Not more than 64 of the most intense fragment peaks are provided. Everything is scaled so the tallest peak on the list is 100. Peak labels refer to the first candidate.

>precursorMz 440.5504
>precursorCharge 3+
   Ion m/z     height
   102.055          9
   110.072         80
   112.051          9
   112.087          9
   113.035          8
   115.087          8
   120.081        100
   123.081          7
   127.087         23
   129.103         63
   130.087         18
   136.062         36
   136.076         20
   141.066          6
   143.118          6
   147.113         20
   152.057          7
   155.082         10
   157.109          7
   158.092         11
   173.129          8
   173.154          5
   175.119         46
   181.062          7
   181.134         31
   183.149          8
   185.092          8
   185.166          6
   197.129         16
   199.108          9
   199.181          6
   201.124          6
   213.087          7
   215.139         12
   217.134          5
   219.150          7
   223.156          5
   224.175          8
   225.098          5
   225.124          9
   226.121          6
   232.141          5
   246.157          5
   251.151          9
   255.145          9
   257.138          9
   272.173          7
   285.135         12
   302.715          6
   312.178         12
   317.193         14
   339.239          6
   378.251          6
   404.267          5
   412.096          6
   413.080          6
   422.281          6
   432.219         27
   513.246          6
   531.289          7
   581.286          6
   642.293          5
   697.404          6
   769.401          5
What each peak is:
- y1, 175.119
- y2, 246.157
- y3, 317.193
- y4, 432.219
- y5, 531.289
- b2, 285.135
- b4, 513.246
- b5, 642.293
- y1-H2O, 157.109
- y1-NH3, 158.092
- a2, 257.138
- Imm-E, 102.055
- Imm-H, 110.072
- Imm-R-NH3, 112.087
- Imm-F, 120.081
Sequence: HFIDEFVDAAR
P(correct): 99%
Alternatives: -
Modified residues: none
Chemical formula: C60H86N16O18
Calculated mass: 1318.6306 Da
Mass error: -0.9 ppm
Backbone bonds with an ion: 8 of 10
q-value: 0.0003
Taxon: Neurospora crassa
Neutral mass: 1318.629 Da

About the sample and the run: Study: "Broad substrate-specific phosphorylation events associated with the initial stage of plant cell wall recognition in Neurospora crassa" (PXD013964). The origin of the sample is Neurospora crassa. Enzymatic digestion was performed using trypsin. Spectra from Q Exactive.